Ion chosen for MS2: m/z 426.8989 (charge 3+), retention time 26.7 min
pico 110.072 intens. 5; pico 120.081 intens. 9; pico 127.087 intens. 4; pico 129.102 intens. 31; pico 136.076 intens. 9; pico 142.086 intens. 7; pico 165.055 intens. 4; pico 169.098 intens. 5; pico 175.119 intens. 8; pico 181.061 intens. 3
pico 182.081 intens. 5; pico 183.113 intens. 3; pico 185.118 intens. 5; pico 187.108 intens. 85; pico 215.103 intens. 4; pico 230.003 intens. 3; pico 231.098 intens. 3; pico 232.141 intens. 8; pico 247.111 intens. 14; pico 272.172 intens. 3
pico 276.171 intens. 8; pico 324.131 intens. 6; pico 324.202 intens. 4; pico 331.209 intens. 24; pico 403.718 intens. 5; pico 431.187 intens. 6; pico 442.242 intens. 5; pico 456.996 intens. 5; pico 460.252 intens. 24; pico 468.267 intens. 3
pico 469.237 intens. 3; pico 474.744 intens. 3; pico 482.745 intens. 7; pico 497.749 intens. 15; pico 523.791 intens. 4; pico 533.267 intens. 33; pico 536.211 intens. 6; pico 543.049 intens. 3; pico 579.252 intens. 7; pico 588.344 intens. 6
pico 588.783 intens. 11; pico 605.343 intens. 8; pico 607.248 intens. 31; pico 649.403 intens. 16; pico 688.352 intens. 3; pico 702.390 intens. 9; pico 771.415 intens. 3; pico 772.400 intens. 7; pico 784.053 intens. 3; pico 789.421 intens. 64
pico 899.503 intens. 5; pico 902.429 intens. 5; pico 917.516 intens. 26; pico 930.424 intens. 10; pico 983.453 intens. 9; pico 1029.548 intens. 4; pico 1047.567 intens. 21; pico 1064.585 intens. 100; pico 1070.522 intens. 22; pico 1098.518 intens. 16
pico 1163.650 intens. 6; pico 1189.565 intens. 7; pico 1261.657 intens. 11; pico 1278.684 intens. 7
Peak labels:
  175.119 y1
  232.141 y2
  331.209 y3
  460.252 y4
  588.344 y5
  702.390 y6
  789.421 y7
  917.516 y8
  1064.585 y9
  1163.650 y10
  215.103 b2
  474.744 b8(2+)
  442.242 y4-H2O
  771.415 y7-H2O
  772.400 y7-NH3
  899.503 y8-H2O
  523.791 y9-H2O(2+)
  187.108 a2
  1278.684 parent
  276.171 internal-FK
  120.081 imm(F)
Candidate: DVFKSNKEVGR (confident)
Monoisotopic mass: 1277.6728 Da
Mass error: +1.6 ppm
Cleavages seen: 10 of 10
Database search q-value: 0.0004
Species: Homo sapiens
Precursor neutral mass: 1277.675 Da

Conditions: The biological source of the sample is Homo sapiens. Experimental condition: material: primary tumor tissue (colon); clinical group: colorectal adenocarcinoma; extract: HLA class I peptides (W6/32 immunoprecipitation). Data were acquired on peptides that had not been treated with a protease. Acquisition was done on Orbitrap Ascend.